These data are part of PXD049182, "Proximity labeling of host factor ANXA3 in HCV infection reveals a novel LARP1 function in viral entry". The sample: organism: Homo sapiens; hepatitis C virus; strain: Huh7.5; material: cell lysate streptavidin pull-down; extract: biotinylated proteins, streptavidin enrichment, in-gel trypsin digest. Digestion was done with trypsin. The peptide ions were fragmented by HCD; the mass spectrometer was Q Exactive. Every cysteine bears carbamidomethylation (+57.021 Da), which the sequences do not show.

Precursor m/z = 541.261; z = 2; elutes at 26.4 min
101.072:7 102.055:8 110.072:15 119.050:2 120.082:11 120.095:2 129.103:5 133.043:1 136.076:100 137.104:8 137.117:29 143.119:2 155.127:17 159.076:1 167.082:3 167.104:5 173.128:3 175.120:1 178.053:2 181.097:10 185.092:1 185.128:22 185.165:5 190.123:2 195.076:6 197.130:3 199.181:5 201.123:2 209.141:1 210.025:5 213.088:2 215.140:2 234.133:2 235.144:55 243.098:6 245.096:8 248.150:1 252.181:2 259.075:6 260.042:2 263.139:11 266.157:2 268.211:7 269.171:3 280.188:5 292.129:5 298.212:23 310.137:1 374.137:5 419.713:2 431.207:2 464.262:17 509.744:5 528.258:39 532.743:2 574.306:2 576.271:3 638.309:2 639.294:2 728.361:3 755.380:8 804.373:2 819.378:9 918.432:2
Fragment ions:
  155.13 y1
  431.21 y3
  528.26 y4
  819.38 y6
  263.14 b2
  137.12 y1-H2O
  266.16 y2-H2O
  464.26 y4-CH4SO
  638.31 y5-H2O
  639.29 y5-NH3
  755.38 y6-CH4SO
  235.14 a2
  532.74 precursor-NH3(2+)
  245.10 internal PM(+15.99)
  292.13 internal YQ
  374.14 internal PM(+15.99)E
  101.07 imm. Q
  102.06 imm. E
  136.08 imm. Y
Peptide matches:
1. YVYQPM(+15.99)EK(+8.01) (confidence 0.99)
Mods: oxidation on M6 and a heavy SILAC label on K8; Chemical formula: C43[13C]6H72N8[15N]2O15S; Calculated mass: 1080.5041 Da; Matched intensity: 62%; Cleavages seen: 4 of 7; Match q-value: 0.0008; Precursor neutral mass: 1080.507 Da